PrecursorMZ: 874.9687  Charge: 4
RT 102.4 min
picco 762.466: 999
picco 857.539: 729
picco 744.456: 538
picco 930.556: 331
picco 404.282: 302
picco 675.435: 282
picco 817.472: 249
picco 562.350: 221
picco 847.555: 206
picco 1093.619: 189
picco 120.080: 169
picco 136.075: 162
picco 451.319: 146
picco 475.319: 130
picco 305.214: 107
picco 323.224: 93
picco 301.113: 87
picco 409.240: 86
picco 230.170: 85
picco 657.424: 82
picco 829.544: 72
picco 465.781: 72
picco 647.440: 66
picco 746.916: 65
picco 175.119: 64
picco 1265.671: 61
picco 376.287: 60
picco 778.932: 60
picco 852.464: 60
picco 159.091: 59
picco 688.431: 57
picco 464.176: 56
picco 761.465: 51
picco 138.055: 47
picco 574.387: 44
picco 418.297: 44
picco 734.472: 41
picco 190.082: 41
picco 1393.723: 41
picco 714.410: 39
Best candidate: [+304.2071]-LREQLGPVTQ[+0.9840]EFWDNLEK[+304.2071]ETEGLR (uncertain); [+304.2071]-LREQ[+0.9840]LGPVTQEFWDNLEK[+304.2071]ETEGLR (outside chance)
Same sequence; the site is what is uncertain.
Precursor neutral mass: 3495.846 Da
Peak annotations, assuming the first:
  120.080 imm(F)
  305.214 whole tag
  746.916 y10 2+
  175.119 y1
  778.932 b11 2+
  852.464 b12 2+
  159.091 imm(W)
  418.297 b1
  714.410 b10 2+

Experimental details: Taxon: Homo sapiens. Cleavage enzyme: trypsin. Spectra were recorded on Orbitrap Exploris 480 using HCD fragmentation.